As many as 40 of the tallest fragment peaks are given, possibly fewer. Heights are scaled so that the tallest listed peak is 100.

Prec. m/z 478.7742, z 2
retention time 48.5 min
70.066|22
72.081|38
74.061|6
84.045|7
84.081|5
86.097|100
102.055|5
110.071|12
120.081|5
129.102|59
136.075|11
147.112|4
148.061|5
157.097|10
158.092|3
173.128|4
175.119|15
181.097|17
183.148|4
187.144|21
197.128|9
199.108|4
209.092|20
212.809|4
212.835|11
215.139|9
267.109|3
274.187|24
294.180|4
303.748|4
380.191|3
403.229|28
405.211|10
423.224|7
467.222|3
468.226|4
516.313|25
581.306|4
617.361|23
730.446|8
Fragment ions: y(1) +R at 175.119, y(2) +V at 274.187, y(3) +E at 403.229, y(4) +I at 516.313, y(5) +T at 617.361, y(6) +L at 730.446, y(1)-NH3 at 158.092, b(2)-H2O at 209.092, b(4)-H2O at 423.224, a(1) at 102.055, a(2) at 199.108, LT-CO internal at 187.144, LT-H2O internal at 197.128, LT internal at 215.139, imm. P at 70.066, imm. V at 72.081, imm. T at 74.061, imm. E-H2O at 84.045, imm. L/I at 86.097
Match: EPLTIEVR
Probability correct: 99%
Not ruled out: none
PTMs: none
Molecular formula: C42H73N11O14
Monoisotopic mass: 955.5338 Da
Precursor error: +0.0 ppm
Share of listed intensity explained: 66%
From protein: DNA ligase (ligA, A0ABM9MZ02)
Residues the ladder does not order: E1-P2

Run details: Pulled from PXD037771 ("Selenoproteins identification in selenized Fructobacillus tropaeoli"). Organism(s): Fructobacillus tropaeoli. The sample: strain: CRL 2034; material: cell-free extract; medium: MRSf; time: 24 h growth; extract: size-exclusion chromatography selenium peak fraction, trypsin digest. Protease used: trypsin. Tandem mass spectra were obtained on Q Exactive HF by means of HCD fragmentation.